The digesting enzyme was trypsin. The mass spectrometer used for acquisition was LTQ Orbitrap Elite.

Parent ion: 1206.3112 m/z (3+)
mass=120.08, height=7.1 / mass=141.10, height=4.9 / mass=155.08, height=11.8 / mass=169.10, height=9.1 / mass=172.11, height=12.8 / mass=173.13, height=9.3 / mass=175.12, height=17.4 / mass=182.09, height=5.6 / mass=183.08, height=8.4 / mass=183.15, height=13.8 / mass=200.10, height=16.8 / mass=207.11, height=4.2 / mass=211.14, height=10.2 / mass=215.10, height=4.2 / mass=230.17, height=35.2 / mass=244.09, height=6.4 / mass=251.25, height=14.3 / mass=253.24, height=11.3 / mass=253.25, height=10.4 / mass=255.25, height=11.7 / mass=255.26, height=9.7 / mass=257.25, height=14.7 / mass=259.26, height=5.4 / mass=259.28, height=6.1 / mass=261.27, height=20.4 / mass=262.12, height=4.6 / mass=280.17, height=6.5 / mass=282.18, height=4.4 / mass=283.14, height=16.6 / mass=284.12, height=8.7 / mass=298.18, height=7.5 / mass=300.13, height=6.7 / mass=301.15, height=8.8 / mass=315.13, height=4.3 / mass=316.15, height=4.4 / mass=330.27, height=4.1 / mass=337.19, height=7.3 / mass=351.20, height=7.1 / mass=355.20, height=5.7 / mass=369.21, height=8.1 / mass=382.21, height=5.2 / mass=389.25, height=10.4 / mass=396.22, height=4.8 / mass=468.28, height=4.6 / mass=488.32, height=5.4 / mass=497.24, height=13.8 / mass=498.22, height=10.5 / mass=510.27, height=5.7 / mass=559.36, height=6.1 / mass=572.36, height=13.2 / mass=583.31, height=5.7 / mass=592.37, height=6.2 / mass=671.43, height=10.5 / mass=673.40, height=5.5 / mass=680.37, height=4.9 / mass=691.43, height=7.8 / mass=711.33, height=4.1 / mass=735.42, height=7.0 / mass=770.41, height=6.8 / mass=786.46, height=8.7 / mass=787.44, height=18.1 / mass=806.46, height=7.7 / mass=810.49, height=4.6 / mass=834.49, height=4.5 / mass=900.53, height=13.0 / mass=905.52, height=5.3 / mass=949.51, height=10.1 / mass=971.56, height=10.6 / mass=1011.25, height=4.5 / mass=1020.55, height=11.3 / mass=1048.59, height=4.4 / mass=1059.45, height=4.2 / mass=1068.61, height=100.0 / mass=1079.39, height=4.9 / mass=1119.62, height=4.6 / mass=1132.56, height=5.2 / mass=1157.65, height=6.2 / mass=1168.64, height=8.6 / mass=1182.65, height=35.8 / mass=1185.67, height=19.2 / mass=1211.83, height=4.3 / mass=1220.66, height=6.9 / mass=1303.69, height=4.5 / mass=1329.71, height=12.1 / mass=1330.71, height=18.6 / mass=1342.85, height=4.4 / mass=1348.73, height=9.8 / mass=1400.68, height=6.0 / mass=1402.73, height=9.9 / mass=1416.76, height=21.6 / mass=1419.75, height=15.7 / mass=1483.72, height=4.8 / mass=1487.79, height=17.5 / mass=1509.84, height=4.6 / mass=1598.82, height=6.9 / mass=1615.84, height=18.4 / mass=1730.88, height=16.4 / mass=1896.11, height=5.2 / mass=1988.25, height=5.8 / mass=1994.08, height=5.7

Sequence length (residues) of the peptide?
32 residues in total.

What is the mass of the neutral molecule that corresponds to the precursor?
3615.912 Da [(m/z − 1.00728) × 3].

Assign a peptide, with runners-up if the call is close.
QATVDVDVK[TMT6plex]YAPISAVDQASFNPALNNAVTLR
Confidence: confident

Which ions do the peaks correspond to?
120.08: immonium F, 141.10: AP-CO internal, 169.10: AP internal, 172.11: a2, 175.12: y1, 182.09: b2-H2O, 183.08: b2-NH3, 183.15: PI-CO internal, 200.10: b2, 211.14: PI internal, 215.10: VD internal, 230.17: cleaved tag, 244.09: DQ internal, 262.12: FN internal, 280.17: PIS-H2O internal, 282.18: API internal, 283.14: b3-H2O, 284.12: b3-NH3, 298.18: PIS internal, 300.13: NNA internal, 301.15: b3, 315.13: DQA internal, 316.15: TVD internal, 369.21: APIS internal, 382.21: b4-H2O, 389.25: y3, 396.22: NPAL internal, 468.28: PISAV internal, 488.32: y4, 497.24: b5-H2O, 498.22: b5-NH3, 510.27: PALNN internal, 559.36: y5, 572.36: DVK[TMT6plex] internal, 583.31: y11-NH3(2+), 592.37: K[TMT6plex]YA internal, 671.43: VDVK[TMT6plex] internal, 673.40: y6, 691.43: VK[TMT6plex]YA internal, 711.33: b7-H2O, 735.42: DVK[TMT6plex]Y internal, 770.41: y7-NH3, 787.44: y7, 806.46: b13-H2O(2+), 900.53: y8, 971.56: y9, 1068.61: y10, 1168.64: b9-NH3, 1182.65: y11, 1185.67: b9, 1329.71: y12, 1330.71: b10-H2O, 1348.73: b10, 1402.73: b11-NH3, 1416.76: y13, 1419.75: b11, 1487.79: y14, 1598.82: y15-NH3, 1615.84: y15, 1730.88: y16

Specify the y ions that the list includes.
y1, y3, y4, y5, y6, y7, y8, y9, y10, y11, y12, y13, y14, y15 and y16.